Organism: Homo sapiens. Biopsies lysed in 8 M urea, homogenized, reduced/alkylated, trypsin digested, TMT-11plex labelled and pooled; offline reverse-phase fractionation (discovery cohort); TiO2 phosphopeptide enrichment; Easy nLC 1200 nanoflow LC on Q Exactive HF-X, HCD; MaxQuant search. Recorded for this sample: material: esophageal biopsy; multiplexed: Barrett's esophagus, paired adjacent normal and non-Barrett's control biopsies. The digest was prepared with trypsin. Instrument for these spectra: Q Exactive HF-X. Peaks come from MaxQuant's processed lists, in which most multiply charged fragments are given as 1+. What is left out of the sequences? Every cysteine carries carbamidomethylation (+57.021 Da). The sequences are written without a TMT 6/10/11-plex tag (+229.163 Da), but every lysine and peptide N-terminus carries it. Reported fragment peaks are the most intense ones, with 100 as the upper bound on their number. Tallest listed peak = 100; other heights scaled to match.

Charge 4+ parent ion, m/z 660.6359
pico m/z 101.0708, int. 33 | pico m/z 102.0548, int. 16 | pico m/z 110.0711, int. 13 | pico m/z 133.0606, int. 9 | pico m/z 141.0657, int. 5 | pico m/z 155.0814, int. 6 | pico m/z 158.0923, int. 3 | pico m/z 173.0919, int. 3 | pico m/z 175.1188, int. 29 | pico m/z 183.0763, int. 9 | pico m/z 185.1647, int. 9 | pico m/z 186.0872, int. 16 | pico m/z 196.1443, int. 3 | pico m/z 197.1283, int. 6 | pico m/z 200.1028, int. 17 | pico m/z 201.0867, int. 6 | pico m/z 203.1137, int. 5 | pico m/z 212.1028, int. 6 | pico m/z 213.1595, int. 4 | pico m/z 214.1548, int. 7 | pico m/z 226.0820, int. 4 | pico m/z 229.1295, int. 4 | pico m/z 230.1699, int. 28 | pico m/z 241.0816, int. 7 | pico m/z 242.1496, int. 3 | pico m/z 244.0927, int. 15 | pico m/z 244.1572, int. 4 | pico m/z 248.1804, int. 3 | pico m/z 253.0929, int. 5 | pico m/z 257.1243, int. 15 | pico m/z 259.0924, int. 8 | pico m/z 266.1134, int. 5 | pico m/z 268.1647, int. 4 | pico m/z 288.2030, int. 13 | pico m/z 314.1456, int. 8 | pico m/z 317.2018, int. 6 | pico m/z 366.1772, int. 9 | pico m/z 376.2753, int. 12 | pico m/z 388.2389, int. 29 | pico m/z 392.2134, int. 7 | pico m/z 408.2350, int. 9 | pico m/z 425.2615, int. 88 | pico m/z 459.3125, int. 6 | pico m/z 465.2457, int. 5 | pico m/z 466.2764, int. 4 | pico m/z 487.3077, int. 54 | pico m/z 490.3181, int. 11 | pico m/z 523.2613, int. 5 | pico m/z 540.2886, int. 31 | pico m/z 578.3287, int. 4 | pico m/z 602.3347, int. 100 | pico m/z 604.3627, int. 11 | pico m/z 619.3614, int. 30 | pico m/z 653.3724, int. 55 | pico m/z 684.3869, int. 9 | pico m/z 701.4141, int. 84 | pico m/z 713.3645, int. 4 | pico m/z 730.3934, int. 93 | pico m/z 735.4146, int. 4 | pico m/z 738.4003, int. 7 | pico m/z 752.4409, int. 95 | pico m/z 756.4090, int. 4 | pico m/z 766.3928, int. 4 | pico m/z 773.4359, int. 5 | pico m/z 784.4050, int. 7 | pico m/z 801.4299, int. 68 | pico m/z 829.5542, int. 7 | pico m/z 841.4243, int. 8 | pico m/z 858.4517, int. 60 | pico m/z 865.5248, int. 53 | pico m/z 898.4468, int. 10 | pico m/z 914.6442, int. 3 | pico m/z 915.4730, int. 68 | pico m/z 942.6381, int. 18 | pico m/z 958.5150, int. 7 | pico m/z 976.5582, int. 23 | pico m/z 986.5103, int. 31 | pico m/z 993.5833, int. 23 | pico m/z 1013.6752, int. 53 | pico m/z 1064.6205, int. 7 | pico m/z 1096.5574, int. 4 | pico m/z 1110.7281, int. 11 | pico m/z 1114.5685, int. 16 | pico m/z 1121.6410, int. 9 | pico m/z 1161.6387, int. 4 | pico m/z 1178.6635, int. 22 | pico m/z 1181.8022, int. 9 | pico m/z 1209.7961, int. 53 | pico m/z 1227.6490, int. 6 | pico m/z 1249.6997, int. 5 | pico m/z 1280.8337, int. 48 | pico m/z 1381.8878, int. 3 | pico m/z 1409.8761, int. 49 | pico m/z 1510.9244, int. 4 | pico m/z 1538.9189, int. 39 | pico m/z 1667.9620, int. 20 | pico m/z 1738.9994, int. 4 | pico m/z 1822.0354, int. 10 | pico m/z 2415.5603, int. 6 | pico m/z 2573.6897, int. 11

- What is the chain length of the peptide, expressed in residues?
  18 residues in total.

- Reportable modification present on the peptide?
  None.

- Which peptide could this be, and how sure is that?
  EKLIAPVAEEEATVPNNK
Reliability: 0.99

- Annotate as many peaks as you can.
  701.4141 is y4 | 1209.7961 is b7 | 1013.6752 is b5 | 1409.8761 is b9 | 1280.8337 is b8 | 1538.9189 is b10 | 230.1699 is cleaved tag | 1667.9620 is b11 | 942.6381 is b4 | 102.0548 is immonium E | 376.2753 is y1 | 490.3181 is y2 | 604.3627 is y3 | 1110.7281 is b6 | 1822.0354 is b13-H2O | 684.3869 is y4-NH3 | 1181.8022 is a7 | 829.5542 is b3 | 268.1647 is internal APV | 1510.9244 is a10 | 1738.9994 is b12 | 914.6442 is a4 | 1381.8878 is a9

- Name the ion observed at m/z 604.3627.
  Peak at m/z 604.3627, assigned y3: the last 3 residues (NNK), charge 1+.

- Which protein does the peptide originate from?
  L-lactate dehydrogenase B chain (LDHB, P07195), residues 6 to 23.

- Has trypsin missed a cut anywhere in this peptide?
  1 in total, after K2.

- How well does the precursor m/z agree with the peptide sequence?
  With a calculated m/z of 660.6360, the error comes to -0.2 ppm.